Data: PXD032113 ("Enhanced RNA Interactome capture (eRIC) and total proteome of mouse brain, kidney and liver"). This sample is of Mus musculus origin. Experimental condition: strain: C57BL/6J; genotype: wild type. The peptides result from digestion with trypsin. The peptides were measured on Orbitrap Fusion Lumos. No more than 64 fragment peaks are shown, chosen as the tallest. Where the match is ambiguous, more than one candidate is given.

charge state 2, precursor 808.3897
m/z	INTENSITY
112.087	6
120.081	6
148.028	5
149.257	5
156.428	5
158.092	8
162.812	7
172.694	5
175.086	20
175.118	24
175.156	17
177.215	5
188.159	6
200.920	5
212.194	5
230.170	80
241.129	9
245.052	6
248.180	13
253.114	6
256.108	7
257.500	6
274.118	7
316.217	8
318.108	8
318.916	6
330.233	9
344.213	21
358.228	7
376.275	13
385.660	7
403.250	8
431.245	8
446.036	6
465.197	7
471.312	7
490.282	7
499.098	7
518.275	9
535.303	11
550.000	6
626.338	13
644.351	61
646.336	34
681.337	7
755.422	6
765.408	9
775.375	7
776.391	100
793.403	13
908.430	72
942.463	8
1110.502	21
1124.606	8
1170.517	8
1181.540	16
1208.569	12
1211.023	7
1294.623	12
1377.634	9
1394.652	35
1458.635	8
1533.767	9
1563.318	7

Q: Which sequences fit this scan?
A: [+229.1629]-NSSQFDW[+15.9949]ALM[+15.9949]R
Chance of being right: 90%

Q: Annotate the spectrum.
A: 175.118 y1+; 344.213 b1+; 431.245 b2+; 518.275 b3+; 646.336 b4+; 793.403 b5+; 908.430 b6+; 1110.502 b7+; 1181.540 b8+; 1294.623 b9+; 158.092 y1-NH3+; 644.351 y5-CH4SO+; 1208.569 y10-CH4SO+; 316.217 a1+; 403.250 a2+; 490.282 a3+; 765.408 a5+; 776.391 p-CH4SO++; 274.118 W[+15.9949]A internal; 318.108 DW[+15.9949] internal; 112.087 R-NH3 immonium; 120.081 F immonium; 230.170 tag ion

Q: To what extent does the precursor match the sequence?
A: The theoretical value, m/z 808.3904, yields a relative error of -0.9 ppm.

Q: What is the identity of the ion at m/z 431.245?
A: The peak at m/z 431.245 is b2+: the first 2 residues (NS), charge 1+.

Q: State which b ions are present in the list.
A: b1, b2, b3, b4, b5, b6, b7, b8 and b9.

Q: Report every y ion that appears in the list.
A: y1.